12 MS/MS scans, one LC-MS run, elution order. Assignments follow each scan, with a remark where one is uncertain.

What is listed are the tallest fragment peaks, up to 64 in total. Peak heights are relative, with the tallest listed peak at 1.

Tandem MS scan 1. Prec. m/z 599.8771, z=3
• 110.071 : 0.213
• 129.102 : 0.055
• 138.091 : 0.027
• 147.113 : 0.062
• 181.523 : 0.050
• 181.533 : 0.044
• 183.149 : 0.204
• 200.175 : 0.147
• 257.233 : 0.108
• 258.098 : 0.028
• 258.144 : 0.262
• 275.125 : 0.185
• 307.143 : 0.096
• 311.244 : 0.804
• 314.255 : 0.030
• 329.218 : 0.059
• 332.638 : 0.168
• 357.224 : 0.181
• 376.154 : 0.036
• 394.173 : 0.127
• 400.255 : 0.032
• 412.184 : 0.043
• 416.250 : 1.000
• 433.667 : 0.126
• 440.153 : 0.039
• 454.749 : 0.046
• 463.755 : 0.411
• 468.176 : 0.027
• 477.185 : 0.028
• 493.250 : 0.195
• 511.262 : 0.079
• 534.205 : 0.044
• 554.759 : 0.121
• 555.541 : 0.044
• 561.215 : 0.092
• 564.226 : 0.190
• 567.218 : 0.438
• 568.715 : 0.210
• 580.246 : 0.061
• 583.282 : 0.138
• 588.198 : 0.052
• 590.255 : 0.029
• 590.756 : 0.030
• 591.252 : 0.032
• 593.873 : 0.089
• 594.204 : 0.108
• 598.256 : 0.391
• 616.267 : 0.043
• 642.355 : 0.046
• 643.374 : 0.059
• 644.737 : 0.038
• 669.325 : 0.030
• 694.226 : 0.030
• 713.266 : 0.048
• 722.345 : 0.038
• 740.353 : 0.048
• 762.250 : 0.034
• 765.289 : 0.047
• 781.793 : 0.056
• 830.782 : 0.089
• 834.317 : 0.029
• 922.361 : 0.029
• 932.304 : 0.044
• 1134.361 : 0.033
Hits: {"HHHHDSDSNS(ph)PC(cam)C(cam)K": "95%"}
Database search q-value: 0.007; Organism: Homo sapiens
Peak annotations: 110.07 -> Imm-H; 129.10 -> y1-H2O; 147.11 -> y1; 275.13 -> b2; 307.14 -> y2; 332.64 -> b5++; 376.15 -> b6++; 394.17 -> b3-H2O; 412.18 -> b3; 433.67 -> b7++; 468.18 -> b8-H2O++; 477.19 -> b8++; 534.21 -> b9++; 564.23 -> y4; 567.22 -> p-H3PO4+++; 568.72 -> b10-H3PO4++; 593.87 -> p-H2O+++; 594.20 -> p-NH3+++; 644.74 -> y11-H3PO4++; 713.27 -> y12-H3PO4++; 762.25 -> y12++; 781.79 -> y13-H3PO4++; 830.78 -> y13++; 834.32 -> y7-H3PO4; 932.30 -> y7; 1134.36 -> y9

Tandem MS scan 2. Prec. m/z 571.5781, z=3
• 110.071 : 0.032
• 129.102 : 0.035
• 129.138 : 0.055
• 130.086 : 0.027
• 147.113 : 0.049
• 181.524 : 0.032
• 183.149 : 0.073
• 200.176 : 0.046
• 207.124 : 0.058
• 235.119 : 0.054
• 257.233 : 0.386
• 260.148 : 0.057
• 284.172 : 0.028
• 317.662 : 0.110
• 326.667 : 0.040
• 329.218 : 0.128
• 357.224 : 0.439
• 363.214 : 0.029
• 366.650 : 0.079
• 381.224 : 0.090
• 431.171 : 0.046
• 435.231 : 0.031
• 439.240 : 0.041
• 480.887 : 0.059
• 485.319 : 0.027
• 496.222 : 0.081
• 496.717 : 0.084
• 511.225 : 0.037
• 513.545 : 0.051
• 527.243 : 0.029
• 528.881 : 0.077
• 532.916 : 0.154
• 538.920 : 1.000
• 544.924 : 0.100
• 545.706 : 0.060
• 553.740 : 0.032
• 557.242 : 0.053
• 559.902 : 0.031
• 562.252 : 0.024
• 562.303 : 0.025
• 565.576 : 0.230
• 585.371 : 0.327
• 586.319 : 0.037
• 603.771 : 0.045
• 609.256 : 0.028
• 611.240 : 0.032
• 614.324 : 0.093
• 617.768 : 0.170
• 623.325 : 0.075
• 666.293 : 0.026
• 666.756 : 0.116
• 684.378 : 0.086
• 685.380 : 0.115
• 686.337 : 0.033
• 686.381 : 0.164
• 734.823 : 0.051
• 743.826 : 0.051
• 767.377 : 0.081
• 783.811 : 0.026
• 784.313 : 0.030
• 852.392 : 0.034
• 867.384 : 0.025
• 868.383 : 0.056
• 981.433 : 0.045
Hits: {"RRHS(ph)DENDGGQPHK": "95%"}
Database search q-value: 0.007; Organism: Homo sapiens
Peak annotations: 110.07 -> Imm-H; 129.10 -> y1-H2O; 130.09 -> y1-NH3; 147.11 -> y1; 207.12 -> internal-PH-CO; 235.12 -> internal-PH; 260.15 -> b4-H3PO4++; 284.17 -> y2; 317.66 -> b5-H3PO4++; 363.21 -> y3-H2O; 366.65 -> b5++; 381.22 -> y3; 431.17 -> b6++; 496.72 -> b8-H3PO4++; 538.92 -> p-H3PO4+++; 545.71 -> b8++; 553.74 -> b10-H3PO4++; 565.58 -> p-H2O+++; 617.77 -> b11-H3PO4++; 623.33 -> y6; 666.29 -> b12-H3PO4++; 666.76 -> b11++; 734.82 -> b13-H3PO4++; 783.81 -> b13++; 784.31 -> b13++ 13C; 852.39 -> y8; 981.43 -> y9

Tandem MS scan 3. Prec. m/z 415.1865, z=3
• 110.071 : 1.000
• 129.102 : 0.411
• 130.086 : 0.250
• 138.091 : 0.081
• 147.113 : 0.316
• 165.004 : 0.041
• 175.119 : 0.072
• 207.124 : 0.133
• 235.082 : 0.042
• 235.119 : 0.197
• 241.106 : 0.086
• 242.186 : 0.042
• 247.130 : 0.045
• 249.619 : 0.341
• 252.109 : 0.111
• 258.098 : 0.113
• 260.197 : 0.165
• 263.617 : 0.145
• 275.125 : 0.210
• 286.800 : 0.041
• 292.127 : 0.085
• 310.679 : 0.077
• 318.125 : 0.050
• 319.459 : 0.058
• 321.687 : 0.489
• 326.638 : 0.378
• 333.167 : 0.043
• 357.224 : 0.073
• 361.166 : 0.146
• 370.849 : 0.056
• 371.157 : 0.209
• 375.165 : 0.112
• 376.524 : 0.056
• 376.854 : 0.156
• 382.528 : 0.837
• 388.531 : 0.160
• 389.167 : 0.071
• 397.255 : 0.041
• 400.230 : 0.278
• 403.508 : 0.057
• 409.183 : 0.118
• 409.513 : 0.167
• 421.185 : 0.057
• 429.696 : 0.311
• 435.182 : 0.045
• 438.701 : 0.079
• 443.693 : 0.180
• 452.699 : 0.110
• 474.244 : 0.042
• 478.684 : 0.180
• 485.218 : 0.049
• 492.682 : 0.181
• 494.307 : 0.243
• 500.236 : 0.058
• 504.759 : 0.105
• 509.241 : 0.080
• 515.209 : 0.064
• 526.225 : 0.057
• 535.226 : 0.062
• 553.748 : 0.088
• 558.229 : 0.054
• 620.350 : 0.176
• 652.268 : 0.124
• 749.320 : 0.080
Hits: {"HHNHGS(ph)PHLK": "98%"}
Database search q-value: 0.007; Organism: Homo sapiens
Peak annotations: 110.07 -> Imm-H; 129.10 -> y1-H2O; 130.09 -> y1-NH3; 147.11 -> y1; 207.12 -> internal-PH-CO; 235.12 -> internal-PH; 242.19 -> y2-H2O; 247.13 -> a2; 252.11 -> internal-HN; 260.20 -> y2; 263.62 -> b4++; 275.13 -> b2; 292.13 -> b5++; 310.68 -> y6-H3PO4++; 326.64 -> b6-H3PO4++; 371.16 -> b3-H2O; 375.17 -> b7-H3PO4++; 382.53 -> p-H3PO4+++; 389.17 -> b3; 397.26 -> y3; 409.18 -> p-H2O+++; 409.51 -> p-NH3+++; 443.69 -> b8-H3PO4++; 485.22 -> y8++; 492.68 -> b8++; 494.31 -> y4; 500.24 -> b9-H3PO4++; 504.76 -> y9-H3PO4++; 526.23 -> b4; 553.75 -> y9++; 620.35 -> y6-H3PO4; 652.27 -> b6-H3PO4; 749.32 -> b7-H3PO4

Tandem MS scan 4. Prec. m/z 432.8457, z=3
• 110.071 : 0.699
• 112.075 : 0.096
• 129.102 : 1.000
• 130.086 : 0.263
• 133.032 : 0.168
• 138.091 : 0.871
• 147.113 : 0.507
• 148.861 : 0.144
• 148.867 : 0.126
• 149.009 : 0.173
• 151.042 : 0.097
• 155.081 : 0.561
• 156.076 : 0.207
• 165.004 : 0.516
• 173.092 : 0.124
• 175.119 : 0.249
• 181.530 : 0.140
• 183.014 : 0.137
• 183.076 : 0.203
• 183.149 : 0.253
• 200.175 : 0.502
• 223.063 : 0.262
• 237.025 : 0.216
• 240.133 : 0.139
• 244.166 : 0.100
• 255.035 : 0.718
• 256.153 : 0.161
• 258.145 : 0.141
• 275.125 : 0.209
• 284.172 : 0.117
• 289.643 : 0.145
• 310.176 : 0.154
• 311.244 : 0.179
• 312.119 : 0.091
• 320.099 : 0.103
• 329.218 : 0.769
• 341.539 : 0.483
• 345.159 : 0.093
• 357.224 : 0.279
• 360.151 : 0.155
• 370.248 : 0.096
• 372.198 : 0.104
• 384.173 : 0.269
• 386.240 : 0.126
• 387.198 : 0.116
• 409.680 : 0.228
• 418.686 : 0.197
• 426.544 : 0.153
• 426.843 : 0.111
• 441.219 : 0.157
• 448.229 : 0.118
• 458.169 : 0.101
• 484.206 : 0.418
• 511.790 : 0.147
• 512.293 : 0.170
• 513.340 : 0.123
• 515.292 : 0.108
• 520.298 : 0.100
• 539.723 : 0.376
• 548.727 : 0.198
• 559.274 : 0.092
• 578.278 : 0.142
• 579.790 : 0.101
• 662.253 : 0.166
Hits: {"EAEMEEHREH": "99%"}
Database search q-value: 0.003; Organism: Homo sapiens
Peak annotations: 110.07 -> Imm-H; 156.08 -> y1; 173.09 -> a2; 183.08 -> b2-H2O; 289.64 -> y4++; 312.12 -> b3-H2O; 345.16 -> y5-H2O++; 409.68 -> y6-H2O++; 418.69 -> y6++; 426.84 -> p-H2O+++; 441.22 -> y3; 484.21 -> y7++; 539.72 -> y8-H2O++; 548.73 -> y8++; 578.28 -> y4

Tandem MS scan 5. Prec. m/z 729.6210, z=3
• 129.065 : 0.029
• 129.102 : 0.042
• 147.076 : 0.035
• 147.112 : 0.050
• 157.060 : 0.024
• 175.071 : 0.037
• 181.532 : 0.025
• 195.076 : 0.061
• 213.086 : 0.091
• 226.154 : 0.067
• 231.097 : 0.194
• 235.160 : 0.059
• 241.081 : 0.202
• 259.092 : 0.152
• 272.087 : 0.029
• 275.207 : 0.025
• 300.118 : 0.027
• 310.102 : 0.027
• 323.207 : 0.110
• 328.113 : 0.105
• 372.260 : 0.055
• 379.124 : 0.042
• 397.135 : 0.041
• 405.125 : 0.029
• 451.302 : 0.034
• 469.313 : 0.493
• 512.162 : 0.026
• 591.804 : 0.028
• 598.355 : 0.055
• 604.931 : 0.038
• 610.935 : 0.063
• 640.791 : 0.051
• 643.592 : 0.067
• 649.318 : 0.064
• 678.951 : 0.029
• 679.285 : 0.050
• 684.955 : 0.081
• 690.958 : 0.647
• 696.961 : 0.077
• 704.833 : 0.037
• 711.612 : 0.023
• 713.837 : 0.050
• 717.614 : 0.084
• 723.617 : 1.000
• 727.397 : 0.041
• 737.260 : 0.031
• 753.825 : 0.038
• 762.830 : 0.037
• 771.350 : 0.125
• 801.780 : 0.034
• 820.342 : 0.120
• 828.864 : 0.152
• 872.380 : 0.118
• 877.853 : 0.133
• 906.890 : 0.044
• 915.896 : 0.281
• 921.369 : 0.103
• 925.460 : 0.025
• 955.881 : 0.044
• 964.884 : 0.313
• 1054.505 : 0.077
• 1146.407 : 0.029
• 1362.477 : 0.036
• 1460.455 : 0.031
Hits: {"EESSDDEDKES(ph)EEEPPKK": "95%"}
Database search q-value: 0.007; Organism: Homo sapiens
Peak annotations: 129.10 -> y1-H2O; 147.08 -> internal-SS-CO; 147.11 -> y1; 157.06 -> internal-SS-H2O; 175.07 -> internal-SS; 226.15 -> internal-PK; 231.10 -> a2; 235.16 -> y4++; 241.08 -> b2-H2O; 259.09 -> b2; 275.21 -> y2; 323.21 -> internal-PPK; 328.11 -> b3-H2O; 372.26 -> y3; 405.13 -> internal-SSDD; 451.30 -> y4-H2O; 469.31 -> y4; 591.80 -> y10-H3PO4++; 598.36 -> y5; 640.79 -> y10++; 643.59 -> y16+++; 649.32 -> y11-H3PO4++; 696.96 -> p-H3PO4+++; 713.84 -> y12-H3PO4++; 723.62 -> p-H2O+++; 727.40 -> y6; 753.83 -> y12-H2O++; 762.83 -> y12++; 771.35 -> y13-H3PO4++; 820.34 -> y13++; 828.86 -> y14-H3PO4++; 872.38 -> y15-H3PO4++; 877.85 -> y14++; 915.90 -> y16-H3PO4++; 921.37 -> y15++; 925.46 -> y8-H3PO4; 955.88 -> y16-H2O++; 964.88 -> y16++; 1054.51 -> y9-H3PO4; 1146.41 -> b10-H2O; 1362.48 -> b12-H3PO4; 1460.46 -> b12

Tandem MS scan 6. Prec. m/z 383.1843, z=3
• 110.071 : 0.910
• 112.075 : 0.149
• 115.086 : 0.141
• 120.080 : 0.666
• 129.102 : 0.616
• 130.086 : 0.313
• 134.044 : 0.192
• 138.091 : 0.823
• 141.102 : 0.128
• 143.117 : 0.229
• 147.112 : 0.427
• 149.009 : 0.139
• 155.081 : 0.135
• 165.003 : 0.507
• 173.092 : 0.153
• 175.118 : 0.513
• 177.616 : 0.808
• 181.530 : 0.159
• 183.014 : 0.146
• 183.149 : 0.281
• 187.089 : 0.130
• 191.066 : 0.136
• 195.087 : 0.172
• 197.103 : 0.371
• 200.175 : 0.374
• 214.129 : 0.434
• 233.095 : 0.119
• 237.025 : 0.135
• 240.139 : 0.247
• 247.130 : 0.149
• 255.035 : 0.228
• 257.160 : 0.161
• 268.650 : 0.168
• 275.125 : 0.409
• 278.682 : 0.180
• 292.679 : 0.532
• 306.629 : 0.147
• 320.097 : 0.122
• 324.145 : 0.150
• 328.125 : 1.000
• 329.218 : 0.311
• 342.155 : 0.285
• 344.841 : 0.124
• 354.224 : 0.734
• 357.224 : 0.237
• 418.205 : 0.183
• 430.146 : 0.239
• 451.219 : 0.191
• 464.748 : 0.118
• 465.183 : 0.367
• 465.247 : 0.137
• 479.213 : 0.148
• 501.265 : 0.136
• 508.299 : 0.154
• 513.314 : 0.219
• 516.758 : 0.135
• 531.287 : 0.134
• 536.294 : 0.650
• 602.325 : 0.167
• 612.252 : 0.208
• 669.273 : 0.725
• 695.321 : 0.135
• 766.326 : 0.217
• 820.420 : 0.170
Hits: {"GRPAPGFHHGD": "99%"}
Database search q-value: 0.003; Organism: Homo sapiens
Peak annotations: 110.07 -> Imm-H; 120.08 -> Imm-F; 134.04 -> y1; 191.07 -> y2; 197.10 -> b2-NH3; 214.13 -> b2; 233.10 -> y4++; 240.14 -> b5++; 268.65 -> b6++; 306.63 -> y5++; 328.13 -> y3; 342.16 -> internal-GFH; 465.18 -> y4; 479.21 -> internal-GFHH; 508.30 -> a6; 536.29 -> b6; 612.25 -> y5; 669.27 -> y6; 766.33 -> y7; 820.42 -> b8

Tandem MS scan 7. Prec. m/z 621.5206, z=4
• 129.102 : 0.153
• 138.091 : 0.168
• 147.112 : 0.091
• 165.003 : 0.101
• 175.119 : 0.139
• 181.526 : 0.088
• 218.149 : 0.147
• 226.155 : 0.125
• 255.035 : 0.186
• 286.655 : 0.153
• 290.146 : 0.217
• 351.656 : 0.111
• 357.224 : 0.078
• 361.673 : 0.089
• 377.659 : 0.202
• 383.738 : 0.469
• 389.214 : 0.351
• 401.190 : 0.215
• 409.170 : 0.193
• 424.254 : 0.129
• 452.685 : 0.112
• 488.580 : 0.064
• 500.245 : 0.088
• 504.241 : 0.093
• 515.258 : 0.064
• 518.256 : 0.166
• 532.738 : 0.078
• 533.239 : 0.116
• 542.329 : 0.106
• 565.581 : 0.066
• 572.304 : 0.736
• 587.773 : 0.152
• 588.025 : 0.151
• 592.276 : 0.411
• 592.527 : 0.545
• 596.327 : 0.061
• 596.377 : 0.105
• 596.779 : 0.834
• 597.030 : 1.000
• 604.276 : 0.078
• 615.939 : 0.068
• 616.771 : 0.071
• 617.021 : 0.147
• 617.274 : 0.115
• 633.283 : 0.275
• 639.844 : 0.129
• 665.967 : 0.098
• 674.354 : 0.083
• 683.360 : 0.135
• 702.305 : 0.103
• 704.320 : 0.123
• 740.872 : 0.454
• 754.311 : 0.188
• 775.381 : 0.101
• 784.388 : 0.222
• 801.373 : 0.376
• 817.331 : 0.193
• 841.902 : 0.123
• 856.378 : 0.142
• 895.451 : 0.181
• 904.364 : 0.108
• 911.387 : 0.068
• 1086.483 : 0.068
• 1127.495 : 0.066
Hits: {"KPKPERPPSSSSSDSDS(ph)DEVDR as its M+1 isotope": "99%"}
Organism: Homo sapiens
Peak annotations: 175.12 -> y1; 226.16 -> b2; 290.15 -> y2; 351.66 -> y6-H3PO4++; 389.21 -> y3; 409.17 -> y7-H3PO4++; 452.69 -> y8-H3PO4++; 500.25 -> y4-H2O; 518.26 -> y4; 596.33 -> b11++; 596.78 -> p-H3PO4++++; 597.03 -> p-H3PO4++++ 13C; 616.77 -> p-H2O++++; 617.02 -> p-NH3++++; 617.27 -> b17+++; 633.28 -> y5; 639.84 -> b12++; 674.35 -> b13-H2O++; 683.36 -> b13++; 702.31 -> y6-H3PO4; 740.87 -> b14++; 775.38 -> b15-H2O++; 784.39 -> b15++; 817.33 -> y7-H3PO4; 841.90 -> b16++; 904.36 -> y8-H3PO4

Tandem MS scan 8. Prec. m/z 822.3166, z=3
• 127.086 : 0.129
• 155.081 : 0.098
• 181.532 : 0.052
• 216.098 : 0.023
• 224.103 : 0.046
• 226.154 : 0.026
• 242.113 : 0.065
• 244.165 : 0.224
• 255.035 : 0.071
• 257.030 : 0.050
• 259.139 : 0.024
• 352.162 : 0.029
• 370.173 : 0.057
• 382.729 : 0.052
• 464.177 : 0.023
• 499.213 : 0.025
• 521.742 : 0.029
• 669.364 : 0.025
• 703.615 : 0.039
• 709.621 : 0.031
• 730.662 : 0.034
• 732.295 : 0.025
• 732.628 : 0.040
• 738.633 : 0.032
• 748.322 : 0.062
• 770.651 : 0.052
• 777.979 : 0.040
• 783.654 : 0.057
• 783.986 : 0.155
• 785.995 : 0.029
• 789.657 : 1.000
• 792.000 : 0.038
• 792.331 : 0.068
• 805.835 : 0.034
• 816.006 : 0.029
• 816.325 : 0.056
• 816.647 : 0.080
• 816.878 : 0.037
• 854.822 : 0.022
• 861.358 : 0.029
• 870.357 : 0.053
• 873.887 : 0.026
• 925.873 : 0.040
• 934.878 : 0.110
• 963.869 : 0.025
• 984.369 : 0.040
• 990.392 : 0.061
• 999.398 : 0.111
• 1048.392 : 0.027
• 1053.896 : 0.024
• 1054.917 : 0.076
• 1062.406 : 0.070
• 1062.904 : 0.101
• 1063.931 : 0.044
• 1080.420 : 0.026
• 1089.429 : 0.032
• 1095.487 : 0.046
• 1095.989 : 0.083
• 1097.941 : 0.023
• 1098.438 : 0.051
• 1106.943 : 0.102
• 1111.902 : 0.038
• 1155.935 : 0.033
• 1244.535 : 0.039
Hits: {"GPSQEEEDNHSDEEDRAS(ph)EPK": "90%"}
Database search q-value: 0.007; Organism: Homo sapiens
Peak annotations: 127.09 -> a2; 155.08 -> b2; 216.10 -> internal-SQ; 224.10 -> b3-H2O; 226.15 -> y2-H2O; 242.11 -> b3; 244.17 -> y2; 352.16 -> b4-H2O; 370.17 -> b4; 499.21 -> b5; 521.74 -> y9-H3PO4++; 669.36 -> y6-H3PO4; 748.32 -> y13-H3PO4++; 789.66 -> p-H3PO4+++; 805.84 -> y14-H3PO4++; 816.65 -> p-NH3+++; 854.82 -> y14++; 870.36 -> y15-H3PO4++; 934.88 -> y16-H3PO4++; 999.40 -> y17-H3PO4++; 1048.39 -> y17++; 1062.41 -> b19-H3PO4++; 1062.90 -> b19-H3PO4++ 13C; 1106.94 -> y19-H3PO4++; 1155.94 -> y19++; 1244.54 -> y11-H3PO4

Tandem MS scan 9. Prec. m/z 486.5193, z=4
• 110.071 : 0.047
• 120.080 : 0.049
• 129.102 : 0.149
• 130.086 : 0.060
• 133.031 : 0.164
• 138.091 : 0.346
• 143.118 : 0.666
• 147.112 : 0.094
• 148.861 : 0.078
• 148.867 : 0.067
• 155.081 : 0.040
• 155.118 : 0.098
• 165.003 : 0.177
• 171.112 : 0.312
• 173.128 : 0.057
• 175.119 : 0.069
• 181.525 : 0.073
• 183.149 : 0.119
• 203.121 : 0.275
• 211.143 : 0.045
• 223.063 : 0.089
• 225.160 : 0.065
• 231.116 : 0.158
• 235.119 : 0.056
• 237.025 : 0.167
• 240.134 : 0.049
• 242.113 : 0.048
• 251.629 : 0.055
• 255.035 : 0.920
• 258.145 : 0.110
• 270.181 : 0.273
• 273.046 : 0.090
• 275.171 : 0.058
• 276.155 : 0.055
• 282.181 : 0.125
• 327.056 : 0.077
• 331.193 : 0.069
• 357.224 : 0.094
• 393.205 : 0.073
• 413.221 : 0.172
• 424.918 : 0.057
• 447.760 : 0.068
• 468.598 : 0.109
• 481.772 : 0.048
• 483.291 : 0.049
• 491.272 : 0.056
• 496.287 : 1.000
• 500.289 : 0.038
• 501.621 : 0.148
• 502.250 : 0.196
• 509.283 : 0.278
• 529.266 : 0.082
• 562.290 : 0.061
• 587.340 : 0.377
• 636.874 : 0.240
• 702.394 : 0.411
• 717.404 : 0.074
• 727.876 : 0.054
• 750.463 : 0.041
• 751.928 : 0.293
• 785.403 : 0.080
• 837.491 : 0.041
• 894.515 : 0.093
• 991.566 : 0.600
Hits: {"PLSANHSLKPLPSVPEEK": "80%", "anything else": "20%"}
Peak annotations: 110.07 -> Imm-H; 129.10 -> y1-H2O; 130.09 -> y1-NH3; 147.11 -> y1; 183.15 -> a2; 211.14 -> b2; 251.63 -> y4++; 258.15 -> y2-H2O; 270.18 -> a3; 276.16 -> y2; 393.21 -> y7++; 502.25 -> y4; 785.40 -> y7

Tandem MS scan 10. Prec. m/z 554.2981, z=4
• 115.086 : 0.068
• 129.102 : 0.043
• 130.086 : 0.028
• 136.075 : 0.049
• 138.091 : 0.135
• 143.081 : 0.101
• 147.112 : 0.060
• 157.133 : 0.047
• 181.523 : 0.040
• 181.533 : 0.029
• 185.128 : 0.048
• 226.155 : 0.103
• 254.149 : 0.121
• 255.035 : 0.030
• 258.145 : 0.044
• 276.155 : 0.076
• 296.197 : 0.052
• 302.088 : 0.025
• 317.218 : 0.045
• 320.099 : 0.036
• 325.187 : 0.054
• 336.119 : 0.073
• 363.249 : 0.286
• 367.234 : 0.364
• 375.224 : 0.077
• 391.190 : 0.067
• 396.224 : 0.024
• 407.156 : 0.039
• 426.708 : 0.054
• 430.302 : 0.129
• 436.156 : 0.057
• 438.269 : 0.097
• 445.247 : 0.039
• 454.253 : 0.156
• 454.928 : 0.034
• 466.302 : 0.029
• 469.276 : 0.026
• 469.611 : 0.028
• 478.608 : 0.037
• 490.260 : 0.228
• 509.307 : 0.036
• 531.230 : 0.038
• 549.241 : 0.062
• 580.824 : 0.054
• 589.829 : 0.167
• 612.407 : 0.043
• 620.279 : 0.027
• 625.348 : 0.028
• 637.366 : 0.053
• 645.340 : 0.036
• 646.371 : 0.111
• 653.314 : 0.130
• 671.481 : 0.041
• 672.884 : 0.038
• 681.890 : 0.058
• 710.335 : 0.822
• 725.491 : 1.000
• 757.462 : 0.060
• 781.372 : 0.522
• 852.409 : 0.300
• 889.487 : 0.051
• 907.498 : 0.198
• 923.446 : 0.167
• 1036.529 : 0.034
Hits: {"VGMS(ph)LVALKKALAAAGYDVEK": "70%", "anything else": "30%"}
Peak annotations: 115.09 -> internal-AA-CO; 129.10 -> a2; 130.09 -> y1-NH3; 136.08 -> Imm-Y; 143.08 -> internal-AA; 147.11 -> y1; 157.13 -> internal-AL-CO; 185.13 -> internal-AL; 258.15 -> y2-H2O; 276.16 -> y2; 336.12 -> internal-GYD; 375.22 -> y3; 391.19 -> y7++; 407.16 -> internal-AGYD; 426.71 -> y8++; 454.93 -> b13+++; 478.61 -> b14+++; 653.31 -> y5; 710.34 -> y6; 781.37 -> y7; 852.41 -> y8; 923.45 -> y9; 1036.53 -> y10

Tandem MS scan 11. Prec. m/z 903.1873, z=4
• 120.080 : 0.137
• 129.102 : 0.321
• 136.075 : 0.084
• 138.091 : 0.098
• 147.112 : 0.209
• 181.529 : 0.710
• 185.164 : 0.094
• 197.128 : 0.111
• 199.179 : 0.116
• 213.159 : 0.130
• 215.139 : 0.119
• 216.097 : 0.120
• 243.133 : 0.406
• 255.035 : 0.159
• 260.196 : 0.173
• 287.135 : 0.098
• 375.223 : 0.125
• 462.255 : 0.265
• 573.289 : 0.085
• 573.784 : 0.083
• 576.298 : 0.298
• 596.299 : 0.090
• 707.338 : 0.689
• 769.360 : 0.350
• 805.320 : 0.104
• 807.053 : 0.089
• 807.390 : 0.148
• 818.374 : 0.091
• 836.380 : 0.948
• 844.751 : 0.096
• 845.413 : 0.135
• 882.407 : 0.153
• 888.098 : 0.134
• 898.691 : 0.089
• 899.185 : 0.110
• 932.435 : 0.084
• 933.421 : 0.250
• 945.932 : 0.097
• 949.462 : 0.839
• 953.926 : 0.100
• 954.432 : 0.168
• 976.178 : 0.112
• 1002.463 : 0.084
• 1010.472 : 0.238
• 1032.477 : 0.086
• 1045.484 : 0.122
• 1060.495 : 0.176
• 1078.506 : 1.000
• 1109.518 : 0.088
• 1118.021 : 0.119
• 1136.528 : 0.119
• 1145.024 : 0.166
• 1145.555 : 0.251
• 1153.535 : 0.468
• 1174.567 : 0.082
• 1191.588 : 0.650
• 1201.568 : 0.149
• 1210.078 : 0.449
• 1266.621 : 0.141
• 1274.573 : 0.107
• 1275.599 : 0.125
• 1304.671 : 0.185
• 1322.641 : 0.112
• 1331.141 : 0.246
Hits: {"AKIVKPNGEKPDEFES(ph)GISQALLELEMNSDLK": "60%", "AKIVKPNGEKPDEFESGIS(ph)QALLELEMNSDLK": "30%"}
Organism: Homo sapiens
Peak annotations (top candidate): 120.08 -> Imm-F; 129.10 -> y1-H2O; 147.11 -> y1; 185.16 -> internal-IV-CO; 213.16 -> internal-IV; 215.14 -> internal-LE-CO; 216.10 -> internal-SQ; 243.13 -> internal-LE; 260.20 -> y2; 287.14 -> internal-SQA; 375.22 -> y3; 462.26 -> y4; 576.30 -> y5; 596.30 -> y10++; 707.34 -> y6; 769.36 -> b21+++; 807.05 -> b22+++; 807.39 -> b22+++ 13C; 818.37 -> y7-H2O; 836.38 -> y7; 844.75 -> b23+++; 898.69 -> p-H2O++++; 932.44 -> y8-NH3; 949.46 -> y8; 1045.48 -> b19-NH3++; 1060.50 -> y9-H2O; 1078.51 -> y9; 1109.52 -> b20-NH3++; 1118.02 -> b20++; 1145.02 -> b21-NH3++; 1153.54 -> b21++; 1174.57 -> y10-NH3; 1191.59 -> y10; 1201.57 -> b22-NH3++; 1210.08 -> b22++; 1266.62 -> b23++; 1304.67 -> y11; 1322.64 -> b24-NH3++; 1331.14 -> b24++

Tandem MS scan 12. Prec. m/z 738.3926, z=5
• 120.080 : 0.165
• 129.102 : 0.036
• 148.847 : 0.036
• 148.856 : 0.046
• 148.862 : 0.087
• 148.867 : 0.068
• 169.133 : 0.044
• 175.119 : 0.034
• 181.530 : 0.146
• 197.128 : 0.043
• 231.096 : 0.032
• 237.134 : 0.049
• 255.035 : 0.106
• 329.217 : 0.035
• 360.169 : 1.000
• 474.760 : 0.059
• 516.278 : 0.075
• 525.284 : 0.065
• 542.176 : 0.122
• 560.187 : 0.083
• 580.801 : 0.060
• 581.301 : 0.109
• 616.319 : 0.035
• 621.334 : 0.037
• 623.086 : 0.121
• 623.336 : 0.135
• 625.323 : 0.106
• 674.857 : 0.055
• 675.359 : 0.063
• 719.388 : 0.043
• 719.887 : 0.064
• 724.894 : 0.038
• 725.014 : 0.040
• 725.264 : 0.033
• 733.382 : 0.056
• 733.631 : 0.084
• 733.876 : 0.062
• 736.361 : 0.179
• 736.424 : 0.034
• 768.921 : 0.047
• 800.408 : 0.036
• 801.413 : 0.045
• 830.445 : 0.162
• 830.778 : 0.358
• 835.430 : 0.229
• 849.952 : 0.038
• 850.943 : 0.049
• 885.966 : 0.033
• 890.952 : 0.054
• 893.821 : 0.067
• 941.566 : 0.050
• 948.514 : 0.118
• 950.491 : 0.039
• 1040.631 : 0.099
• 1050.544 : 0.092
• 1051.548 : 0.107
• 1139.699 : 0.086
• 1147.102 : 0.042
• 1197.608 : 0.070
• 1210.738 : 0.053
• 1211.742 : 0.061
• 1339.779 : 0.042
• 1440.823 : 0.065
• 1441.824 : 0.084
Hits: {"KLDSLTTSFGFPVGAATLVDEVGVDVAKHVAEDLGK as its M+2 isotope": "60%", "anything else": "40%"}
Peak annotations: 120.08 -> Imm-F; 129.10 -> y1-H2O; 329.22 -> a3; 525.28 -> y10-H2O++; 719.39 -> y14++; 719.89 -> y14++ 13C; 768.92 -> y15++; 830.45 -> y25+++; 830.78 -> y25+++ 13C; 890.95 -> y17++; 1050.54 -> b10; 1051.55 -> b10 13C; 1147.10 -> y23++; 1197.61 -> b11

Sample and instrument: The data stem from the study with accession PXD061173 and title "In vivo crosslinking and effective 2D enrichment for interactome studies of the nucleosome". The material is from Homo sapiens. Recorded for this sample: strain: K562; material: whole cells; treatment: in vivo crosslinking with DSBSO; dose: 2 mM DSBSO; extract: DBCO bead affinity enrichment of crosslinked peptides, size exclusion fractionation; fraction: SEC fraction 9. Digest: trypsin. Fragmentation: HCD; instrument: Orbitrap Eclipse.